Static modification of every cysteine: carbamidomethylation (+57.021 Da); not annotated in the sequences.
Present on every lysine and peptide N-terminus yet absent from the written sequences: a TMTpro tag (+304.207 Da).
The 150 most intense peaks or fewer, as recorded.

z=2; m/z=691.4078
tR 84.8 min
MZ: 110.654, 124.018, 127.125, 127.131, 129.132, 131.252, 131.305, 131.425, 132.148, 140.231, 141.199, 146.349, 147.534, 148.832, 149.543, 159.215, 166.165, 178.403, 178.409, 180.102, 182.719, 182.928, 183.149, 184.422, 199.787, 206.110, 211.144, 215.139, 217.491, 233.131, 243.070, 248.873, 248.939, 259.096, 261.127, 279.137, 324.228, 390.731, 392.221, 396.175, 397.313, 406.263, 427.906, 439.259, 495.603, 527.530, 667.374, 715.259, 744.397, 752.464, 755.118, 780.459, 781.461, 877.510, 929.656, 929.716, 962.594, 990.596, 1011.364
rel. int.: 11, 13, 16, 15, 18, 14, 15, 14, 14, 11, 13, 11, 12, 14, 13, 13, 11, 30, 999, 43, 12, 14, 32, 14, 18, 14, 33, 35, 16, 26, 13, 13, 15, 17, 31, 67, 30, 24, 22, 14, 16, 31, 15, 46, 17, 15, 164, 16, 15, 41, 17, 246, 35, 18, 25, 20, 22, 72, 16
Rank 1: TFNLPLLM(+15.99)L
Estimated confidence: 0.99
Modified residues: oxidation on M8; Backbone bonds with an ion: 6 of 8; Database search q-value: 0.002; Protein match: Histone deacetylase 2 (HDAC2, Q92769); Protein's organism: Homo sapiens; Observed mass: 1380.801 Da; Cleavage: one end was not made by the enzyme; Order taken from the database: F2-N3, M8-L9
Fragment annotation:
279.137 y2 +M(+15.99)L
392.221 y3 +L
406.263 b1 +T
667.374 b3 +FN
780.459 b4 +L
877.510 b5 +P
990.596 b6 +L
215.139 y2-CH4SO
261.127 y2-H2O
752.464 a4
962.594 a6
324.228 LPL internal
127.125 reporter
127.131 reporter
129.132 reporter
132.148 reporter
781.461 b4 M+1

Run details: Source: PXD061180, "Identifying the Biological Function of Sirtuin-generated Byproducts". Biological source: Homo sapiens. Sample details: strain: HCT116; material: cell lysate; extract: soluble fraction after 48-58 °C heat gradient; multiplexed treatments: water control, O-acetyl-ADP-ribose, ADP-ribose, nicotinamide, NAD, AMP (1 mM each). Proteolysis: trypsin. Instrument used: Orbitrap Fusion Lumos. Fragmentation used: HCD.